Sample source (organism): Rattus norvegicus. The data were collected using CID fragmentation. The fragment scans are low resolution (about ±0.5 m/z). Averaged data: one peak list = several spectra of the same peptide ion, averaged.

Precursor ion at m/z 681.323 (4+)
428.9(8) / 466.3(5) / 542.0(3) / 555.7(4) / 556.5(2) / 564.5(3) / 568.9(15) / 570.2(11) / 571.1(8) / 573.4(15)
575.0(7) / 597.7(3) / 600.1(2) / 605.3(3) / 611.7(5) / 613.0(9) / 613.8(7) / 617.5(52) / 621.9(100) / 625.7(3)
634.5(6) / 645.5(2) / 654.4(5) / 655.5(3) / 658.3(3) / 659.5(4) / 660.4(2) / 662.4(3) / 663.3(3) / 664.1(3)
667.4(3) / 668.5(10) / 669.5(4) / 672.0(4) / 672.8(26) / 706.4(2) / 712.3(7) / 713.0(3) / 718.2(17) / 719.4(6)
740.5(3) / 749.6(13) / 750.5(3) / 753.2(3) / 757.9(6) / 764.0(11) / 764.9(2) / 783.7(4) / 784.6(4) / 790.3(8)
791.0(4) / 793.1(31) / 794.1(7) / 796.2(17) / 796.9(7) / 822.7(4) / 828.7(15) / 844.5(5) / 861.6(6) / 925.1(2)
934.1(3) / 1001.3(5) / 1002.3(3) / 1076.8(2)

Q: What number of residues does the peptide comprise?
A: The peptide has 24 residues.

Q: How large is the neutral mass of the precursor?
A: Result 2721.263 Da; calc: (m/z − 1.00728) × 4.

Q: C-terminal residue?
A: Arginine, written R.

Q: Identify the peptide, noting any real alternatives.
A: Q[Gln->pyro-Glu]QPPHSSQQHSETQGPEFSRPPPR
ID confidence: confident, 99%

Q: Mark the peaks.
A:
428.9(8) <unassigned> / 466.3(5) <y4> / 542.0(3) <unassigned> / 555.7(4) <unassigned> / 556.5(2) <unassigned> / 564.5(3) <unassigned> / 568.9(15) <unassigned> / 570.2(11) <b10(2+) or y10(2+)> / 571.1(8) <unassigned> / 573.4(15) <unassigned>
575.0(7) <unassigned> / 597.7(3) <unassigned> / 600.1(2) <unassigned> / 605.3(3) <unassigned> / 611.7(5) <unassigned> / 613.0(9) <unassigned> / 613.8(7) <unassigned> / 617.5(52) <y16(3+)> / 621.9(100) <unassigned> / 625.7(3) <unassigned>
634.5(6) <unassigned> / 645.5(2) <unassigned> / 654.4(5) <unassigned> / 655.5(3) <unassigned> / 658.3(3) <b6> / 659.5(4) <unassigned> / 660.4(2) <unassigned> / 662.4(3) <unassigned> / 663.3(3) <unassigned> / 664.1(3) <unassigned>
667.4(3) <unassigned> / 668.5(10) <unassigned> / 669.5(4) <unassigned> / 672.0(4) <unassigned> / 672.8(26) <unassigned> / 706.4(2) <unassigned> / 712.3(7) <unassigned> / 713.0(3) <unassigned> / 718.2(17) <y19(3+)> / 719.4(6) <unassigned>
740.5(3) <unassigned> / 749.6(13) <y13(2+)> / 750.5(3) <unassigned> / 753.2(3) <unassigned> / 757.9(6) <unassigned> / 764.0(11) <y20(3+)> / 764.9(2) <unassigned> / 783.7(4) <unassigned> / 784.6(4) <unassigned> / 790.3(8) <unassigned>
791.0(4) <unassigned> / 793.1(31) <y14(2+)> / 794.1(7) <unassigned> / 796.2(17) <y21(3+)> / 796.9(7) <unassigned> / 822.7(4) <unassigned> / 828.7(15) <y22(3+)> / 844.5(5) <unassigned> / 861.6(6) <unassigned> / 925.1(2) <unassigned>
934.1(3) <unassigned> / 1001.3(5) <b9> / 1002.3(3) <b9 M+1> / 1076.8(2) <unassigned>